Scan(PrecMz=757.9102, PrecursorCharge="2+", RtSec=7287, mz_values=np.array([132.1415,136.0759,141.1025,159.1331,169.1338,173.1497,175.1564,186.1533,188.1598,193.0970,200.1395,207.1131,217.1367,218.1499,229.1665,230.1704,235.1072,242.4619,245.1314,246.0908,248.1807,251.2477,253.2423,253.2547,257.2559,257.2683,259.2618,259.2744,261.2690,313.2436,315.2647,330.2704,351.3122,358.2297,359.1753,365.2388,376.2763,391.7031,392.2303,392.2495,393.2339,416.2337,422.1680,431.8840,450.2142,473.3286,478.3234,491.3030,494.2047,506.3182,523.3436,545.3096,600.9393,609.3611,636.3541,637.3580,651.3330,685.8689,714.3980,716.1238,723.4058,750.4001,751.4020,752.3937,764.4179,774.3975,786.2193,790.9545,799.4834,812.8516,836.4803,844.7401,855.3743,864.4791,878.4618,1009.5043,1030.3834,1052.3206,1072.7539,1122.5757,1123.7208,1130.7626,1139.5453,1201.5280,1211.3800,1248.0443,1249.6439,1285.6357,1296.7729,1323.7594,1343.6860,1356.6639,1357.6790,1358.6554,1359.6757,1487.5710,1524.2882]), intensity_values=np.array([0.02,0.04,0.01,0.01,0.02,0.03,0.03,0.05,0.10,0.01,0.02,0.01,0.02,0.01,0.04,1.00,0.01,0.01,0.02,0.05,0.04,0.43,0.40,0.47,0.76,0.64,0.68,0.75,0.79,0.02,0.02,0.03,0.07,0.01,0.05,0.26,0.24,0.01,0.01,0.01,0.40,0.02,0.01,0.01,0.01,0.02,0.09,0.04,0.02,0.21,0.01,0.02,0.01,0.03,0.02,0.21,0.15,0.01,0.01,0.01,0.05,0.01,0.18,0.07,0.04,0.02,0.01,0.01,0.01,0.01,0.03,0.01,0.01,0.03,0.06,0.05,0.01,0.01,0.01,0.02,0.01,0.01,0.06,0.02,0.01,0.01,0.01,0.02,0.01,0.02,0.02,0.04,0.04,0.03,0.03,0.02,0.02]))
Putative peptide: (tmt)-YLMNIC(cam)DK(tmt)
Probability: 0.99
Modifications: a TMT 6/10/11-plex tag on the N-terminus, carbamidomethylation on C6 and a TMT 6/10/11-plex tag on K8 | Molecular formula: C61[13C]8H113N13[15N]2O18S2 | Calculated monoisotopic mass: 1513.8039 Da | Error: +1.3 ppm | Intensity explained: 34% | Backbone bonds with an ion: 7 of 7 | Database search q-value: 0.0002 | Source protein: Insulin-like growth factor 2 receptor (MGAL_10B031949, A0A8B6CYI6) | Protein positions: 1842-1849 | Protein's organism: Mytilus galloprovincialis | Order not fixed by the main ion series: none
Peak labels:
| m/z | ion |
|---|---|
| 136.0759 | imm(Y) |
| 230.1704 | whole tag |
| 359.1753 | internal LMN |
| 365.2388 | a1 |
| 376.2763 | y1 |
| 393.2339 | b1 |
| 478.3234 | a2 |
| 491.3030 | y2 |
| 506.3182 | b2 |
| 609.3611 | a3 |
| 637.3580 | b3 |
| 651.3330 | y3 |
| 723.4058 | a4 |
| 751.4020 | b4 |
| 764.4179 | y4 |
| 864.4791 | b5 |
| 878.4618 | y5 |
| 1009.5043 | y6 |
| 1122.5757 | y7 |
| 1139.5453 | b7 |

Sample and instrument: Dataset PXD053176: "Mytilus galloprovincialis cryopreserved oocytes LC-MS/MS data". Species of origin: Mytilus galloprovincialis. Sample conditions: material: oocytes; multiplexed conditions: seawater control, DMSO 1.5 M, ethylene glycol 1.5 M, each cryoprotectant with flash freezing or monitored slow freezing; fraction: 6. The digest was prepared with trypsin. The instrument was LTQ Orbitrap Elite.